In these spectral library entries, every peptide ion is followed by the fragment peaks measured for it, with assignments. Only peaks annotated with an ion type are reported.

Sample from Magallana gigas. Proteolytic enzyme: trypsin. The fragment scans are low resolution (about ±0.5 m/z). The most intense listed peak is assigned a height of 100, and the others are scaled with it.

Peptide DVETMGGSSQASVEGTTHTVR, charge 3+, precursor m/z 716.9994
(427.21,3.2) "b4-H2O"
(445.26,4.5) "b4"
(558.13,9.6) "b5-H2O"
(559.17,2.8) "b5-H2O iso1"
(576.19,4.3) "b5"
(577.26,1.4) "b5 iso1"
(615.41,2.6) "b6-H2O"
(643.45,2.1) "y12^2+"
(645.81,10.9) "y19^3+"
(687.00,7.1) "y13^2+"
(690.31,6.1) "b7"
(691.29,2.7) "b7 iso1"
(697.31,2.3) "y6-NH3"
(730.43,8.2) "y14^2+"
(759.07,19.4) "y15^2+"
(771.50,2.1) "y7"
(777.44,2.1) "b8"
(787.56,100.0) "y16^2+"
(853.08,21.2) "y17^2+"
(903.64,32.4) "y18^2+"
(968.11,22.8) "y19^2+"
Probability: 99%

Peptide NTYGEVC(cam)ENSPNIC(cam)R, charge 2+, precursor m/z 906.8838
(335.26,24.0) "y2"
(547.23,6.4) "b5-H2O"
(562.29,5.6) "y4"
(565.20,10.5) "b5"
(636.20,5.0) "a6"
(646.35,20.5) "b6-H2O"
(659.34,100.0) "y5"
(660.36,18.2) "y5 iso1"
(664.34,14.5) "b6"
(746.40,46.2) "y6"
(747.37,15.3) "y6 iso1"
(799.53,81.0) "y13^2+"
(806.44,5.6) "b7-H2O"
(807.36,11.5) "b7-NH3"
(824.19,7.5) "b7"
(843.43,6.5) "y7-NH3"
(860.40,25.9) "y7"
(861.39,11.6) "y7 iso1"
(898.04,32.6) "prec-H2O^2+"
(935.38,4.5) "b8-H2O"
(936.40,9.1) "b8-NH3"
(972.40,5.2) "y8-NH3"
(989.43,28.2) "y8"
(990.50,10.4) "y8 iso1"
(1049.44,5.1) "b9-H2O"
(1050.44,8.0) "b9-NH3"
(1067.36,15.6) "b9"
(1132.59,7.3) "y9-NH3"
(1136.41,17.3) "b10-H2O"
(1137.37,23.6) "b10-NH3"
(1138.40,5.5) "b10-NH3 iso1"
(1149.45,89.9) "y9"
(1150.42,46.9) "y9 iso1"
(1154.37,27.2) "b10"
(1155.39,13.8) "b10 iso1"
(1231.46,5.6) "y10-NH3"
(1248.52,33.8) "y10"
(1249.49,21.0) "y10 iso1"
(1377.70,8.3) "y11"
(1417.59,4.5) "y12-NH3"
(1434.61,28.5) "y12"
(1435.60,16.2) "y12 iso1"
(1460.71,4.5) "b13-H2O"
(1461.65,8.6) "b13-NH3"
(1462.61,4.8) "b13-NH3 iso1"
(1478.54,15.2) "b13"
(1479.64,6.5) "b13 iso1"
Probability: 99%

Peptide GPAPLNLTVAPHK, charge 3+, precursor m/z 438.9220
(155.06,6.2) "b2"
(198.11,2.1) "a3"
(226.14,10.0) "b3"
(381.17,3.2) "y3"
(420.07,11.7) "y12^3+"
(452.31,3.8) "y4"
(536.42,10.0) "y10-H2O^2+"
(545.44,100.0) "y10^2+"
(550.30,3.2) "b6"
(551.28,8.3) "y5"
(552.30,3.0) "y5 iso1"
(580.97,78.1) "y11^2+"
(584.90,2.9) "b12^2+"
(652.37,5.6) "y6"
(663.43,1.7) "b7"
Probability: 99%